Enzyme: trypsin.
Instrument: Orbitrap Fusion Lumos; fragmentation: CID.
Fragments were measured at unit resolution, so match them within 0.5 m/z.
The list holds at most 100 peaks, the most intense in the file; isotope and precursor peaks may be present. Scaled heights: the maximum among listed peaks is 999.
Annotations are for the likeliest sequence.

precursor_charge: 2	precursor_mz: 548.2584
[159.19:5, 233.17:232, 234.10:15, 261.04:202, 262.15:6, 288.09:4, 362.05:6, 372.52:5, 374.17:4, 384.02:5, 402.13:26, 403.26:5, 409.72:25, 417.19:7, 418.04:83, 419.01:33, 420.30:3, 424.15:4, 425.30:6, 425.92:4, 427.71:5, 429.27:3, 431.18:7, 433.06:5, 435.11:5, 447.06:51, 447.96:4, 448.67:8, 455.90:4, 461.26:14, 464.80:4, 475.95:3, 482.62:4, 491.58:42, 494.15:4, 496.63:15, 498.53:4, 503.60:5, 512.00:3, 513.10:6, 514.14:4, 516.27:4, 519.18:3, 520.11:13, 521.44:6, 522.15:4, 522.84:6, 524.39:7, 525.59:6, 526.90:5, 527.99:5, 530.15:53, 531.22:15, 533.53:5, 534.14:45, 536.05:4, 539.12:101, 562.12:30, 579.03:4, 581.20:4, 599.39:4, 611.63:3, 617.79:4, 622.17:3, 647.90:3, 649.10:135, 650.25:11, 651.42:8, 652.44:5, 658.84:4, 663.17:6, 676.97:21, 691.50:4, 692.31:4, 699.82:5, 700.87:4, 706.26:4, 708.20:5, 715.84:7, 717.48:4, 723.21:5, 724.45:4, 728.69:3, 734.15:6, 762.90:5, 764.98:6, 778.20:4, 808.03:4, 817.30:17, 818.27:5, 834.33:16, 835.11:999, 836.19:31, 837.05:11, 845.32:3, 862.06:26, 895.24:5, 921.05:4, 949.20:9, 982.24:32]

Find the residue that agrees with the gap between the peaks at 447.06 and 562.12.
The observed gap, 115.06, agrees with the residue mass of aspartate (D), 115.03.

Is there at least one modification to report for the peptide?
No, there is none to report.

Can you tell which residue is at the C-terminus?
K (lysine).

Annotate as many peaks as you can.
* 649.10 = y6
* 835.11 = y7
* 418.04 = y7^2
* 982.24 = y8
* 491.58 = y8^2
* 261.04 = b2
* 447.06 = b3
* 562.12 = b4
* 862.06 = b7
* 402.13 = y4-NH3
* 233.17 = a2
* 539.12 = parent-H2O^2
* 403.26 = y4-NH3 iso1
* 447.96 = b3 iso1
* 650.25 = y6 iso1
* 836.19 = y7 iso1

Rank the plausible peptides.
- LFWDDGQSK - 99%

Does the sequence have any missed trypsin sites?
Zero.

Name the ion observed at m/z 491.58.
The m/z 491.58 peak is y8^2, meaning the last 8 residues (FWDDGQSK), charge 2+.

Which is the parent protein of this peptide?
Sucrase-isomaltase, intestinal (Mgam, A0A571BF69), residues 1723 to 1731.

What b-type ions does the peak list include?
b2, b3, b4 and b7.